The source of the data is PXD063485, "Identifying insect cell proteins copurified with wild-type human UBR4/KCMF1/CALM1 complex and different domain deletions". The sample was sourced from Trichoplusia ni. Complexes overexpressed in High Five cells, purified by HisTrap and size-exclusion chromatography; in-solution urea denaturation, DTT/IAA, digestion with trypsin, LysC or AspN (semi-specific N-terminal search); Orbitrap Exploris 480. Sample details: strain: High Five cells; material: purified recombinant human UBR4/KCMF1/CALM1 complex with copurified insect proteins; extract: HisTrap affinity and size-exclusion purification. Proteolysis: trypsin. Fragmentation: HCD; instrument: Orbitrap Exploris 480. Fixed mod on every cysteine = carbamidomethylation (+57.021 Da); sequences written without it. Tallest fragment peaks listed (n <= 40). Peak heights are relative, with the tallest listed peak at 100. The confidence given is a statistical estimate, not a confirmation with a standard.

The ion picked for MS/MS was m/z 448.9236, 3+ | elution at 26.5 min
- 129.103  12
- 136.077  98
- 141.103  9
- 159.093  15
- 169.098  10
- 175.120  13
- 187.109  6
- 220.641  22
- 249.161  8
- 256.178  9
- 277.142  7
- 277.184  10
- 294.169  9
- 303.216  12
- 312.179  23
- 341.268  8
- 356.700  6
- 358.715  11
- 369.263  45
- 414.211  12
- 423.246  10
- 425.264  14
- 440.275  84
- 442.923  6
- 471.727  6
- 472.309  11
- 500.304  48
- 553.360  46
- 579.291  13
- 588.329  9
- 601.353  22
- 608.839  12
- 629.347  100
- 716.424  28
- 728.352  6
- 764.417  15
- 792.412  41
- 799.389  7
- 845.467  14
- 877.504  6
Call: RVLMEYIHRK
Conf.: near certain
PTMs: none
Formula: C60H101N19O14S
Precursor error: -0.5 ppm
Share of listed intensity explained: 78%
Bonds covered: 7 of 9
From protein: Ribosomal protein L19 (LOC113496638, A0A7E5VTX2)
Residues: 136-145
Measured neutral mass: 1343.749 Da
Order taken from the database: R1-V2, R9-K10
Assigned peaks:
- 129.103  12 <y1-H2O>
- 136.077  98 <imm. Y>
- 141.103  9 <unknown>
- 159.093  15 <unknown>
- 169.098  10 <unknown>
- 175.120  13 <unknown>
- 187.109  6 <unknown>
- 220.641  22 <y3^2>
- 249.161  8 <unknown>
- 256.178  9 <b2>
- 277.142  7 <unknown>
- 277.184  10 <y4^2>
- 294.169  9 <HR internal>
- 303.216  12 <y2>
- 312.179  23 <unknown>
- 341.268  8 <a3>
- 356.700  6 <unknown>
- 358.715  11 <y5^2>
- 369.263  45 <b3>
- 414.211  12 <unknown>
- 423.246  10 <y3-NH3>
- 425.264  14 <unknown>
- 440.275  84 <y3>
- 442.923  6 <precursor-H2O^3>
- 471.727  6 <unknown>
- 472.309  11 <a4>
- 500.304  48 <b4>
- 553.360  46 <y4>
- 579.291  13 <unknown>
- 588.329  9 <unknown>
- 601.353  22 <a5>
- 608.839  12 <unknown>
- 629.347  100 <b5>
- 716.424  28 <y5>
- 728.352  6 <unknown>
- 764.417  15 <a6>
- 792.412  41 <b6>
- 799.389  7 <unknown>
- 845.467  14 <y6>
- 877.504  6 <unknown>